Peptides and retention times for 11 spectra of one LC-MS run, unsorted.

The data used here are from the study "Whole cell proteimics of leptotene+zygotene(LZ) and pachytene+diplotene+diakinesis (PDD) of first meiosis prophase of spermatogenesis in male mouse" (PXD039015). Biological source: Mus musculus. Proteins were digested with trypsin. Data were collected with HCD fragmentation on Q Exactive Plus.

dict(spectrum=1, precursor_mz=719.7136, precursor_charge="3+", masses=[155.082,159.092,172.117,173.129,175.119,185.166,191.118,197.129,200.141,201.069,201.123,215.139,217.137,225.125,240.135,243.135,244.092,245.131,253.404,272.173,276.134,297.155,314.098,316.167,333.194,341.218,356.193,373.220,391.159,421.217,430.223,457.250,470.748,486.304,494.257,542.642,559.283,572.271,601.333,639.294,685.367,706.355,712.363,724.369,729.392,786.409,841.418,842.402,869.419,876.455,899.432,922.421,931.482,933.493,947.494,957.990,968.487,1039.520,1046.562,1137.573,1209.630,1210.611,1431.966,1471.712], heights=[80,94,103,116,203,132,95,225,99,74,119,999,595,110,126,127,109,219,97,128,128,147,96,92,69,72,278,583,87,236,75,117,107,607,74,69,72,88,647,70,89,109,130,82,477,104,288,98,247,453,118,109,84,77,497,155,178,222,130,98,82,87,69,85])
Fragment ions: 175.119: y1 | 373.220: y3 | 486.304: y4 | 601.333: y5 | 729.392: y6 | 876.455: y7 | 947.494: y8 | 1046.562: y9 | 1209.630: y10 | 1471.712: y12 | 957.990: y16++ | 243.135: b2 | 1210.611: b10 | 356.193: y3-NH3 | 712.363: y6-NH3 | 430.223: y7-NH3++ | 225.125: b2-H2O | 706.355: b12-NH3++ | 215.139: a2 | 200.141: int(AK) | 244.092: int(QD) | 276.134: int(FQ) | 316.167: int(PFA) | 391.159: int(FQD)
Leading candidate: EIPFAKDFYVAFQDLPTR, probability 0.90
Recorded at 134.9 min

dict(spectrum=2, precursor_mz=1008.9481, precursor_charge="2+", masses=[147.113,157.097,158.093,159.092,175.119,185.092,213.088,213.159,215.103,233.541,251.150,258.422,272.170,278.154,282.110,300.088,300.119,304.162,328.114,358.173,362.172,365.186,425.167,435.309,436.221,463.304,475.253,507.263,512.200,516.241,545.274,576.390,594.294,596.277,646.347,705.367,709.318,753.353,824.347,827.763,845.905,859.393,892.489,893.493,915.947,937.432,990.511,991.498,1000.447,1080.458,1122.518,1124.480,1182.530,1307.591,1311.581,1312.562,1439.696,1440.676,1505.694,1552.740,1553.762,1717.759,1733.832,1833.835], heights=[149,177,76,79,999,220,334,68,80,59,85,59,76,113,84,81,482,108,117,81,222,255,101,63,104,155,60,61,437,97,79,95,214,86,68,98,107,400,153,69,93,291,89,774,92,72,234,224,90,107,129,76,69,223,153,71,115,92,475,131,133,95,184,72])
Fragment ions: 147.113: y1 | 278.154: y2 | 365.186: y3 | 436.221: y4 | 507.263: y5 | 594.294: y6 | 709.318: y7 | 824.347: y8 | 937.432: y9 | 1122.518: y11 | 1307.591: y13 | 1505.694: y15 | 753.353: y15++ | 1717.759: y17 | 859.393: y17++ | 185.092: b2 | 300.119: b3 | 512.200: b5 | 1080.458: b11 | 282.110: b3-H2O | 157.097: a2 | 213.088: int(PD) | 328.114: int(DPD) | 425.167: int(PDPD)
Leading candidate: SPDPDPTGQNALDDSAASMK, probability 0.99
Recorded at 88.8 min

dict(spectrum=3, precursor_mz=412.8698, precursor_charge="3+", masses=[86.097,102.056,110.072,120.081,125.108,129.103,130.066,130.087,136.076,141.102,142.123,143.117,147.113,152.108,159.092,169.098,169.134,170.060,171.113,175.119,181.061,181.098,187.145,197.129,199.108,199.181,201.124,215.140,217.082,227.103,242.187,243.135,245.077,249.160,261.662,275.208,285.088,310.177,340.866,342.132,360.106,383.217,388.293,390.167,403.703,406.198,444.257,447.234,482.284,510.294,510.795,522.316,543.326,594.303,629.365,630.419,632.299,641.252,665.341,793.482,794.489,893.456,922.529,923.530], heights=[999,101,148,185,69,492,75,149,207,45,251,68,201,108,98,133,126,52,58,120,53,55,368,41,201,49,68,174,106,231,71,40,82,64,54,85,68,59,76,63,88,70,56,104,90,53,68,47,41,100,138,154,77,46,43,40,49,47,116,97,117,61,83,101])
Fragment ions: 147.113: y1 | 310.177: y2 | 447.234: y3 | 594.303: y4 | 665.341: y5 | 893.456: y7 | 129.103: y1-H2O | 130.087: y1-NH3 | 360.106: int(DED) | 86.097: immonium L/I | 102.056: immonium E | 110.072: immonium H | 120.081: immonium F | 136.076: immonium Y
Leading candidate: VDEDIAFHYK, probability 0.99
Looks chimeric with: LTPEYLELKK (3+), giving 215.140: b2 | 275.208: y2 | 388.293: y3 | 630.419: y5 | 793.482: y6 | 922.529: y7
Recorded at 83.6 min

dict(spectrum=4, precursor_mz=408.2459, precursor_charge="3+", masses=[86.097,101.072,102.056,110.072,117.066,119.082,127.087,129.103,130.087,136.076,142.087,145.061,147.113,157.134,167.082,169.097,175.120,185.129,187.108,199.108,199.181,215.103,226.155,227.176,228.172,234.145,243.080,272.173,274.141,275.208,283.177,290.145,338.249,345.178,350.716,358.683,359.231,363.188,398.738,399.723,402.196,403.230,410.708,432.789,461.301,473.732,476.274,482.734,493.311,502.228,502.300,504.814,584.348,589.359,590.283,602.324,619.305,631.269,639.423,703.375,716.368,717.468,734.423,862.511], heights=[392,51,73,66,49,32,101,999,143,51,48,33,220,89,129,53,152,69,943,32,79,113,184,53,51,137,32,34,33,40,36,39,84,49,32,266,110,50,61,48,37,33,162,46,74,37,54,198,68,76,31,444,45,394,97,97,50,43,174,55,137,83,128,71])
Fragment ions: 147.113: y1 | 275.208: y2 | 639.423: y6 | 432.789: y8++ | 461.301: y9++ | 504.814: y10++ | 215.103: b2 | 129.103: y1-H2O | 130.087: y1-NH3 | 187.108: a2 | 274.141: a3 | 283.177: int(GPK) | 493.311: int(PGPLK) | 86.097: immonium L/I
Leading candidate: DVSGPKPGPLKK, probability 0.99
Recorded at 52.5 min

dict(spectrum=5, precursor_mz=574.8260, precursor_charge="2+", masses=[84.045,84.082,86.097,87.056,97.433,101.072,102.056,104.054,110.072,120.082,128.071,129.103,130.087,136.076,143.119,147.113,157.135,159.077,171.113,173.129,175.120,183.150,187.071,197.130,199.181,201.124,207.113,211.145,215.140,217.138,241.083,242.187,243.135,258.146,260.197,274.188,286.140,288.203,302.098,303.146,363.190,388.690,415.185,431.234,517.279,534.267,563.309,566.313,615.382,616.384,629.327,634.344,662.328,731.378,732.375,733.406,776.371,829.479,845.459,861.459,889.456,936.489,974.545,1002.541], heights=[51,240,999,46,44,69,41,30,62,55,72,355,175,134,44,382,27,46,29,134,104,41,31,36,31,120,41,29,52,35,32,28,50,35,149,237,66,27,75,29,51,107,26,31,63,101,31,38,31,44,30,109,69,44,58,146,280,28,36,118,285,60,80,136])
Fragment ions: 147.113: y1 | 260.197: y2 | 615.382: y5 | 829.479: y7 | 534.267: b4 | 662.328: b5 | 776.371: b6 | 388.690: b6++ | 889.456: b7 | 1002.541: b8 | 129.103: y1-H2O | 130.087: y1-NH3 | 242.187: y2-H2O | 303.146: b2-NH3 | 861.459: a7 | 974.545: a8 | 566.313: precursor-NH3++ | 84.045: immonium Q-NH3 | 84.082: immonium K-NH3 | 86.097: immonium L/I | 87.056: immonium N | 101.072: immonium Q | 136.076: immonium Y
Leading candidate: YRVDQNLLK, probability 0.99
Recorded at 78.5 min

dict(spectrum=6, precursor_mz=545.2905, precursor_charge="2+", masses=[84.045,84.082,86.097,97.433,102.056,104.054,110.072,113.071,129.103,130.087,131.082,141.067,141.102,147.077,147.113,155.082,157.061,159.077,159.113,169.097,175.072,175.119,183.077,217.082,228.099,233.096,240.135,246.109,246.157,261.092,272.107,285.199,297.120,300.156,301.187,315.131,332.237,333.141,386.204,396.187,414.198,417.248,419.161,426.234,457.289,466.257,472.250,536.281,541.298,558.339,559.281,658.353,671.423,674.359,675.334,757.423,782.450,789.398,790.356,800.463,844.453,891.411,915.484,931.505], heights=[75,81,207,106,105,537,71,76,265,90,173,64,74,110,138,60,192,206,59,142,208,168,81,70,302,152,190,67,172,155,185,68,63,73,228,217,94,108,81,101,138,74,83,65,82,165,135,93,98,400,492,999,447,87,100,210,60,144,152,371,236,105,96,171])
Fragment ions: 147.113: y1 | 301.187: y3 | 457.289: y4 | 558.339: y5 | 671.423: y6 | 800.463: y7 | 931.505: y8 | 466.257: y8++ | 159.077: b2 | 419.161: b4 | 789.398: b7 | 129.103: y1-H2O | 130.087: y1-NH3 | 782.450: y7-H2O | 141.067: b2-H2O | 272.107: b3-H2O | 131.082: a2 | 536.281: precursor-H2O++ | 84.045: immonium E-H2O | 84.082: immonium K-NH3 | 86.097: immonium L/I | 102.056: immonium E | 104.054: immonium M
Leading candidate: GTMELTRPGK, probability 0.99
Recorded at 62.9 min

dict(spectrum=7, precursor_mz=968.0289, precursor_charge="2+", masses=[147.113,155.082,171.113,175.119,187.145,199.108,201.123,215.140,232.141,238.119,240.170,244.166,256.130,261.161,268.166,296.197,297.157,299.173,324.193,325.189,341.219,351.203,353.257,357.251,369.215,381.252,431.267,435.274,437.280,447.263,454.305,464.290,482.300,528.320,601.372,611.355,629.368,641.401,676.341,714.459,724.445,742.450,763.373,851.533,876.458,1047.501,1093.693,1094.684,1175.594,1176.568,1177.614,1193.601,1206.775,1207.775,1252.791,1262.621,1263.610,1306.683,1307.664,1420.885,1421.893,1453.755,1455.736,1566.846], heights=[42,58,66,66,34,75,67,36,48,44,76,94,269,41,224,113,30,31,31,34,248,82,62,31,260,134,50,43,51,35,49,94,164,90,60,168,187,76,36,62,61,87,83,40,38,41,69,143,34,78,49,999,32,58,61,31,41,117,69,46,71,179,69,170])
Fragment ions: 147.113: y1 | 431.267: y4 | 676.341: y6 | 763.373: y7 | 876.458: y8 | 1193.601: y11 | 1306.683: y12 | 1453.755: y13 | 1566.846: y14 | 199.108: b2 | 256.130: b3 | 369.215: b4 | 482.300: b5 | 629.368: b6 | 742.450: b7 | 1175.594: y11-H2O | 1176.568: y11-NH3 | 238.119: b3-H2O | 351.203: b4-H2O | 464.290: b5-H2O | 611.355: b6-H2O | 724.445: b7-H2O | 171.113: a2 | 341.219: a4 | 454.305: a5 | 601.372: a6 | 714.459: a7 | 155.082: int(PG) | 201.123: int(LS) | 261.161: int(IF) | 268.166: int(PGI) | 381.252: int(PGII) | 528.320: int(PGIIF) | 641.401: int(PGIIFI)
Leading candidate: TPGIIFIPGYLSNMNGIK, probability 0.99
Recorded at 134.3 min

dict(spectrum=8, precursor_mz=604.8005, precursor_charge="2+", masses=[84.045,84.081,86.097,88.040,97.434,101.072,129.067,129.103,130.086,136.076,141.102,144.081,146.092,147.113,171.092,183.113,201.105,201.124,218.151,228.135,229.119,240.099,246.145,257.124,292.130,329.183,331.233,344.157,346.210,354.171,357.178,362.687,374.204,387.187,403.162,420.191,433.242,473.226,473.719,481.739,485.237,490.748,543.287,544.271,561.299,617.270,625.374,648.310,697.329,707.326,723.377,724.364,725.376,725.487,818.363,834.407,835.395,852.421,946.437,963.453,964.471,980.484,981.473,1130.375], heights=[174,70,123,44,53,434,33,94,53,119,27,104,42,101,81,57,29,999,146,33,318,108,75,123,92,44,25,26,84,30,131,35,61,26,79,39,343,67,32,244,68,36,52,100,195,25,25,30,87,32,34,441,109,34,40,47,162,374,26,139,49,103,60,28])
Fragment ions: 147.113: y1 | 218.151: y2 | 346.210: y3 | 433.242: y4 | 561.299: y5 | 724.364: y6 | 362.687: y6++ | 852.421: y7 | 980.484: y8 | 490.748: y8++ | 229.119: b2 | 357.178: b3 | 485.237: b4 | 129.103: y1-H2O | 130.086: y1-NH3 | 543.287: y5-H2O | 544.271: y5-NH3 | 354.171: y6-NH3++ | 834.407: y7-H2O | 835.395: y7-NH3 | 963.453: y8-NH3 | 481.739: y8-H2O++ | 88.040: a1 | 201.124: a2 | 329.183: a3 | 257.124: int(QQ) | 292.130: int(QY) | 344.157: int(QSQ) | 420.191: int(QQY) | 84.045: immonium Q-NH3 | 84.081: immonium K-NH3 | 86.097: immonium L/I | 101.072: immonium Q | 136.076: immonium Y
Leading candidate: DLQQYQSQAK, probability 0.99
Recorded at 68.8 min

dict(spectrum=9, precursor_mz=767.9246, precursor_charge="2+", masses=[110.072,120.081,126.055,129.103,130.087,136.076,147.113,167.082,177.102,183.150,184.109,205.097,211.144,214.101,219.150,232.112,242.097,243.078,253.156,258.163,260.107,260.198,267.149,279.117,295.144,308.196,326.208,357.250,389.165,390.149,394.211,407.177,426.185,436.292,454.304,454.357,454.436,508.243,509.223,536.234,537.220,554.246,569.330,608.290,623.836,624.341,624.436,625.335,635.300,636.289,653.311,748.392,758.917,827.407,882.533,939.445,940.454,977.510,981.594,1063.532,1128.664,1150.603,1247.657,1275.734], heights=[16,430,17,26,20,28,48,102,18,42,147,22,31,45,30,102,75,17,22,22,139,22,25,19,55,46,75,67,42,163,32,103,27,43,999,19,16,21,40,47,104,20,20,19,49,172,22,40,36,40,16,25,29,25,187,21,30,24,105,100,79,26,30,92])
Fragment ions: 147.113: y1 | 260.198: y2 | 357.250: y3 | 454.304: y4 | 569.330: y5 | 882.533: y8 | 981.594: y9 | 1128.664: y10 | 1275.734: y11 | 260.107: b2 | 407.177: b3 | 554.246: b4 | 653.311: b5 | 129.103: y1-H2O | 130.087: y1-NH3 | 436.292: y4-H2O | 242.097: b2-H2O | 243.078: b2-NH3 | 389.165: b3-H2O | 390.149: b3-NH3 | 536.234: b4-H2O | 537.220: b4-NH3 | 635.300: b5-H2O | 636.289: b5-NH3 | 748.392: b6-H2O | 1063.532: b9-H2O | 232.112: a2 | 758.917: precursor-H2O++ | 183.150: int(PI-CO) | 211.144: int(PI) | 267.149: int(FF-CO) | 279.117: int(MF) | 295.144: int(FF) | 308.196: int(PPI) | 394.211: int(FFV) | 426.185: int(MFF) | 120.081: immonium F
Leading candidate: QMFFVISLDPPIK, probability 0.99
Recorded at 137.2 min

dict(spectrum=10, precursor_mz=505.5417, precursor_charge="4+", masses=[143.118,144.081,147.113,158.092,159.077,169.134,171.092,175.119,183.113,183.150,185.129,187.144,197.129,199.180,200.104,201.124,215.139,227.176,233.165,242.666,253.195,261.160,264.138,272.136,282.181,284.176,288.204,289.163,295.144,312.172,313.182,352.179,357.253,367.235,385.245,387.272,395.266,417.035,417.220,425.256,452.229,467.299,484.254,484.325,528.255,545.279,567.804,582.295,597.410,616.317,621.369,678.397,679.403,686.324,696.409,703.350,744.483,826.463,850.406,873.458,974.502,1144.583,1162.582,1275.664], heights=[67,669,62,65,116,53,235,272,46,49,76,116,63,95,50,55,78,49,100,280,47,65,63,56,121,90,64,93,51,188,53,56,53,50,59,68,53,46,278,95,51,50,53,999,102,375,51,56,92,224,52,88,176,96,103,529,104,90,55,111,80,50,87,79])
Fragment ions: 175.119: y1 | 288.204: y2 | 387.272: y3 | 484.325: y4 | 242.666: y4++ | 597.410: y5 | 744.483: y6 | 185.129: b2 | 313.182: b3 | 582.295: b6 | 1162.582: b12 | 1275.664: b13 | 158.092: y1-NH3 | 467.299: y4-NH3 | 1144.583: b12-H2O | 703.350: b14-NH3++
Leading candidate: IAQPGDHVSVTGIFLPVLR, probability 0.99
Recorded at 122.2 min

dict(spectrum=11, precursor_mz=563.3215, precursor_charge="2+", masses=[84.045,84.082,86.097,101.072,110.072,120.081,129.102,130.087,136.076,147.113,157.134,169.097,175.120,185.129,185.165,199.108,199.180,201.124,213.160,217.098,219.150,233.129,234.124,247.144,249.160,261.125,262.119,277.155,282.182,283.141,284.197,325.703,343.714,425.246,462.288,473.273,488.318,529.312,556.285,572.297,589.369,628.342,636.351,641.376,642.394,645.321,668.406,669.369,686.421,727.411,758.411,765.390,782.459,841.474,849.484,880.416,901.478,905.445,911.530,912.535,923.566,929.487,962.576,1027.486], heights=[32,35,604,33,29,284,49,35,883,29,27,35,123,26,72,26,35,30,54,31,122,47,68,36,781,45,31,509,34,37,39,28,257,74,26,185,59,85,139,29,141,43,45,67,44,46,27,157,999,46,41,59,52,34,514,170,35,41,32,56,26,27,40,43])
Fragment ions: 175.120: y1 | 488.318: y4 | 589.369: y5 | 686.421: y6 | 343.714: y6++ | 849.484: y7 | 425.246: y7++ | 962.576: y8 | 277.155: b2 | 668.406: y6-H2O | 473.273: y8-NH3++ | 249.160: a2 | 185.165: int(LV-CO) | 199.108: int(PT) | 213.160: int(LV) | 233.129: int(YP-CO) | 261.125: int(YP) | 86.097: immonium L/I | 136.076: immonium Y
Leading candidate: YLYPTTLVR, probability 0.99
Recorded at 99.0 min